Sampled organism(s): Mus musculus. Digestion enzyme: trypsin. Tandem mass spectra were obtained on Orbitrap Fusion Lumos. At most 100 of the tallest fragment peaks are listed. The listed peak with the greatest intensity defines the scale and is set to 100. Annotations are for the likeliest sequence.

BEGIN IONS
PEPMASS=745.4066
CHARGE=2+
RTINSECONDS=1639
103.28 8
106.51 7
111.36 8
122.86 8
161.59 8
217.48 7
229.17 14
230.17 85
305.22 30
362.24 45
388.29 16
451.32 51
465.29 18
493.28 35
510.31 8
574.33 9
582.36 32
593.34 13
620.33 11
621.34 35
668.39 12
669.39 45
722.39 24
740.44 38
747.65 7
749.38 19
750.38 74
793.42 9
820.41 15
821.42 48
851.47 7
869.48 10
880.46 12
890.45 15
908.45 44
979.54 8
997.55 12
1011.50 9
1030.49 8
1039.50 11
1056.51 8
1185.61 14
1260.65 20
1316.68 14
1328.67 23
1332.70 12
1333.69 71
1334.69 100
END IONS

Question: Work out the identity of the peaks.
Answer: intact tag (305.22), b1 (362.24), y1 (451.32), a2 (465.29), b2 (493.28), y2 (582.36), a3 (593.34), b3 (621.34), y3 (669.39), a4 (722.39), y4 (740.44), b4 (750.38), b5 (821.42), y5-H2O (851.47), y5 (869.48), b6-H2O (890.45), b6 (908.45), y6-H2O (979.54), y6 (997.55), a7 (1011.50), b7 (1039.50)

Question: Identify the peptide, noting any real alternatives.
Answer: {"[TMTpro]-GMQEASMK[TMTpro]": "high, 99%"}

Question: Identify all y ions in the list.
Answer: y1, y2, y3, y4, y5 and y6.

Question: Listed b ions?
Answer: b1, b2, b3, b4, b5, b6 and b7.

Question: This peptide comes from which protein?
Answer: Amphiphysin (Amph, Q7TQF7), residues 69 to 76; the same sequence is also encoded elsewhere (other genes: 1).